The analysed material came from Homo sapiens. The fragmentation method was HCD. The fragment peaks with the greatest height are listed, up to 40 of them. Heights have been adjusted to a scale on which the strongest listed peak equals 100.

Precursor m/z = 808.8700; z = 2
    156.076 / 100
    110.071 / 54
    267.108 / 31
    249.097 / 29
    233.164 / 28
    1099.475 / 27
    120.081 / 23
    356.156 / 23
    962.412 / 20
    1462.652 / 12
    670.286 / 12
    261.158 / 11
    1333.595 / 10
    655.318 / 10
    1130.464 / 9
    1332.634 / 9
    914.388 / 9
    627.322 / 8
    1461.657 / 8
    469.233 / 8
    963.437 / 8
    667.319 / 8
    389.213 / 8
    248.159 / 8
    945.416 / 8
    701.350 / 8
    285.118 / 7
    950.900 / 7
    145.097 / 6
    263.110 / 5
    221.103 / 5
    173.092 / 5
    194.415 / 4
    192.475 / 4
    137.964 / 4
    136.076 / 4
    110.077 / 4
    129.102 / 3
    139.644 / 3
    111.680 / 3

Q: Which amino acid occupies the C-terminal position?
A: Histidine (H).

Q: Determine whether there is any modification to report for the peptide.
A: The answer is no.

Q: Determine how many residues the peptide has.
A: Number of residues: 14.

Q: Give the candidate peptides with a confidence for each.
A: FLQEHGSDSFLAEH
Certainty: confident
Lower-ranked matches: none in contention

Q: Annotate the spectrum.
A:
* 156.08 = y1+
* 110.07 = immonium H
* 267.11 = y2-H2O+
* 233.16 = a2+
* 1099.48 = y10+
* 120.08 = immonium F
* 356.16 = y3+
* 962.41 = y9+
* 1462.65 = b13+ M+1
* 670.29 = y12-NH3++
* 261.16 = b2+
* 655.32 = b5+
* 1332.63 = b12+
* 914.39 = b8+
* 627.32 = a5+
* 1461.66 = b13+
* 469.23 = y4+
* 389.21 = b3+
* 285.12 = y2+

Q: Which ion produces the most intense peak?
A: mz=156.076; ion=y1+; description=the last residue (H), charge 1+

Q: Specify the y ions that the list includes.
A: y1, y2, y3, y4, y9 and y10.